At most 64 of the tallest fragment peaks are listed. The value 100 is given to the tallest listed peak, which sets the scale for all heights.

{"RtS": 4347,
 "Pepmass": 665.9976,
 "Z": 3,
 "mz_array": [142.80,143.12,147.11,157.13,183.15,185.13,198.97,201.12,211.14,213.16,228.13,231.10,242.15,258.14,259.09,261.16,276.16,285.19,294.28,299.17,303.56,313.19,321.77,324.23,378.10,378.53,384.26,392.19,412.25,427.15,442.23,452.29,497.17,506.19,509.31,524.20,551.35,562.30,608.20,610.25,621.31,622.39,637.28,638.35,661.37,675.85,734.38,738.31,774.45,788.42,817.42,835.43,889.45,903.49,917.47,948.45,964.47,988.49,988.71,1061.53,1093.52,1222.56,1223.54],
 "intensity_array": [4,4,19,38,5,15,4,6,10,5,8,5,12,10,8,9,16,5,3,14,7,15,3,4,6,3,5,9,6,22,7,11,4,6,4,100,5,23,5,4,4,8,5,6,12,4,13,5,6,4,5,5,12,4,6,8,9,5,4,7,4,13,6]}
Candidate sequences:
* AIGAVPLIQGEYM(ox)IPC(triox)EK: 90%
Modifications: oxidation on M13 and trioxidation on C16
Calculated monoisotopic mass: 1994.9693 Da
Precursor mass error: +0.8 ppm
Share of listed intensity explained: 59%
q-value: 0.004
Peak annotations:
147.11  y(1)
276.16  y(2)
427.15  y(3)
524.20  y(4)
637.28  y(5)
185.13  b(2)
242.15  b(3)
313.19  b(4)
412.25  b(5)
509.31  b(6)
622.39  b(7)
258.14  y(2)-H2O
506.19  y(4)-H2O
157.13  a(2)
285.19  a(4)
384.26  a(5)
183.15  internal PL-CO
211.14  internal PL
228.13  internal GAV
299.17  internal IQG
324.23  internal PLI
378.10  internal PC(triox)E
452.29  internal PLIQ
497.17  internal GEYM(ox)
638.35  internal PLIQGE

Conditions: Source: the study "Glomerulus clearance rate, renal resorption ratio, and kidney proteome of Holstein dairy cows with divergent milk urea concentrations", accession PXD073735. The specimen is from Bos taurus. The sample: strain: German Holstein; material: kidney cortex and medulla; medium: total mixed ration, 15% crude protein. The peptides come from proteins digested with trypsin. Source instrument: Q Exactive HF.